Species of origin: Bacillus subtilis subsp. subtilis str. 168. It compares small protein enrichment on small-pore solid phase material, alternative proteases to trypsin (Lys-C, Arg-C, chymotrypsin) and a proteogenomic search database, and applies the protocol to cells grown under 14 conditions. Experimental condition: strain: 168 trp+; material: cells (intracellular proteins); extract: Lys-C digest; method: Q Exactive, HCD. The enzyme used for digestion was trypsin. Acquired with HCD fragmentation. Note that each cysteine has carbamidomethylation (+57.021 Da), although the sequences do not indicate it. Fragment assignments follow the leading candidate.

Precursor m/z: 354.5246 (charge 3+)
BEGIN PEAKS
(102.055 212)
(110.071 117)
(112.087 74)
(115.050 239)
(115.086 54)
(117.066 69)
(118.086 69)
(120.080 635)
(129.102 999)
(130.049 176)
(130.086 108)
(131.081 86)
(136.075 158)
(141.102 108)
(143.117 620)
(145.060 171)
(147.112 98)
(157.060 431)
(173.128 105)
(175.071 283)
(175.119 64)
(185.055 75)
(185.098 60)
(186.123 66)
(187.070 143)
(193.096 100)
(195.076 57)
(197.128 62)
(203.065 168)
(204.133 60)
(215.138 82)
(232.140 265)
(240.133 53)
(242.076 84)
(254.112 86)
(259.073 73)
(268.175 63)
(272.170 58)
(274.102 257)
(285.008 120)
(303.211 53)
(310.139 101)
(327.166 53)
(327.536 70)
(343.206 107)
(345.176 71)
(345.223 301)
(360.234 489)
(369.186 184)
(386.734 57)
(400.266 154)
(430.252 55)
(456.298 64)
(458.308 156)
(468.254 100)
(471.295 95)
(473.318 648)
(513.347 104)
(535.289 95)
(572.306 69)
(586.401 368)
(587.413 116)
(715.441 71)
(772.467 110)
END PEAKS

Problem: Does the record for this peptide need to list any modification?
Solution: No, none to report.

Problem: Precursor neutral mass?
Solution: With 1.00728 as the proton mass, (m/z − 1.00728) × 3 = 1060.552 Da.

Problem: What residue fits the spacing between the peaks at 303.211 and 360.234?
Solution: Peak-to-peak difference 57.023; matches glycine (G), residue mass 57.021.

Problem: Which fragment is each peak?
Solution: y1 at 147.112, y2 at 303.211, y3 at 360.234, y4 at 473.318, y5 at 586.401, y6 at 715.441, y7 at 772.467, y7++ at 386.734, y8++ at 430.252, b2 at 203.065, y1-H2O at 129.102, y1-NH3 at 130.086, y3-NH3 at 343.206, b2-H2O at 185.055, a2 at 175.071, int. SGE at 274.102, imm E at 102.055, imm R-NH3 at 112.087

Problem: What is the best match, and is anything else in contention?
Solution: SDSGEIIGRK
Confidence: 0.99

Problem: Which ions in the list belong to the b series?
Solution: b2.

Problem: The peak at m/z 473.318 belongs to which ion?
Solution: At m/z 473.318 the ion is y4, which denotes the last 4 residues (IGRK), charge 1+.